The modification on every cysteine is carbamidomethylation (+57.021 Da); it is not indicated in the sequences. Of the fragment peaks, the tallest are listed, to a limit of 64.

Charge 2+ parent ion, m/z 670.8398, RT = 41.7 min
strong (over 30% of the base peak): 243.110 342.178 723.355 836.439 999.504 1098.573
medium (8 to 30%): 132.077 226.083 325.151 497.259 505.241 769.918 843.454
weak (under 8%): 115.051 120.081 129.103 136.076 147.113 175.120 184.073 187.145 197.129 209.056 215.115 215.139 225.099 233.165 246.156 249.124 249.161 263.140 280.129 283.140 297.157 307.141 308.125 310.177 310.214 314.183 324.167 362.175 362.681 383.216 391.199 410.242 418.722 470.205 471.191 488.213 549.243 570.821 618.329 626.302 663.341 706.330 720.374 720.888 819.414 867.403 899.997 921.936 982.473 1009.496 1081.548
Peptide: NQVYLPENHAR
Confidence: high
Also possible: none
Modified residues: none | Formula: C58H89N19O18 | Precursor error: +1.3 ppm | Backbone bonds with an ion: 9 of 10 | Taxon: Homo sapiens | Order taken from the database: N1-Q2
Marked peaks: 136.076 immonium Y | 175.120 y(1)+ | 215.115 a(2)+ | 225.099 b(2)-H2O+ | 226.083 b(2)-NH3+ | 243.110 b(2)+ | 246.156 y(2)+ | 263.140 int VY | 314.183 a(3)+ | 324.167 b(3)-H2O+ | 325.151 b(3)-NH3+ | 342.178 b(3)+ | 383.216 y(3)+ | 391.199 int QVY | 418.722 y(7)++ | 488.213 b(4)-NH3+ | 497.259 y(4)+ | 505.241 b(4)+ | 549.243 int PENHA | 618.329 b(5)+ | 626.302 y(5)+ | 706.330 y(6)-NH3+ | 723.355 y(6)+ | 819.414 y(7)-NH3+ | 836.439 y(7)+ | 982.473 y(8)-NH3+ | 999.504 y(8)+ | 1081.548 y(9)-NH3+ | 1098.573 y(9)+

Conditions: The sample was sourced from Homo sapiens. Fragmentation was done with HCD.